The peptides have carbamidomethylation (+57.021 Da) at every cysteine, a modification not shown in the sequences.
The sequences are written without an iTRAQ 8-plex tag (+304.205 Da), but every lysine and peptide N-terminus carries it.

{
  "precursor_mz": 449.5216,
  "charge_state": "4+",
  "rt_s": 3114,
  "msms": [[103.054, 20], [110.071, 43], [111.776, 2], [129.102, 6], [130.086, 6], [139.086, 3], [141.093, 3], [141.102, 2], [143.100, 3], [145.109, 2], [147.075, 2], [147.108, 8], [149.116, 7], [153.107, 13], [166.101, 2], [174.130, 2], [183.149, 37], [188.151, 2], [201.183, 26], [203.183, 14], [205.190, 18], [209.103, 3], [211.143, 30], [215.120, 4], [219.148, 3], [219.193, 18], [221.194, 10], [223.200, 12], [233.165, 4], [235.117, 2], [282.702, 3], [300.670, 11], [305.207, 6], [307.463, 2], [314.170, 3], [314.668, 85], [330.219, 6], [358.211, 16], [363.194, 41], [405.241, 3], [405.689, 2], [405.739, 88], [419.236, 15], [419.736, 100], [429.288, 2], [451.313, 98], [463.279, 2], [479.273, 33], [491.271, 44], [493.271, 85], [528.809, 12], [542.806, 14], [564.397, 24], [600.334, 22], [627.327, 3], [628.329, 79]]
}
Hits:
1. DAHPLFVFLK	0.99
Formula: C73[13C]14H135N19[15N]2O19
Monoisotopic mass: 1794.0653 Da
Share of listed intensity explained: 67%
Bonds covered: 8 of 9
Measured neutral mass: 1794.057 Da
Ions assigned: 110.071 [imm. H] | 183.149 [int(PL-CO)] | 209.103 [int(AH)] | 211.143 [int(PL)] | 235.117 [int(HP)] | 282.702 [y2²⁺] | 314.668 [b3²⁺] | 358.211 [int(PLF)] | 363.194 [b4²⁺] | 419.236 [int(AHPL)] | 419.736 [b5²⁺] | 451.313 [y1] | 463.279 [a2] | 491.271 [b2] | 493.271 [b6²⁺] | 542.806 [b7²⁺] | 564.397 [y2] | 600.334 [a3] | 628.329 [b3]

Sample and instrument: Proteolysis was carried out with trypsin. The mass spectrometer was Q Exactive.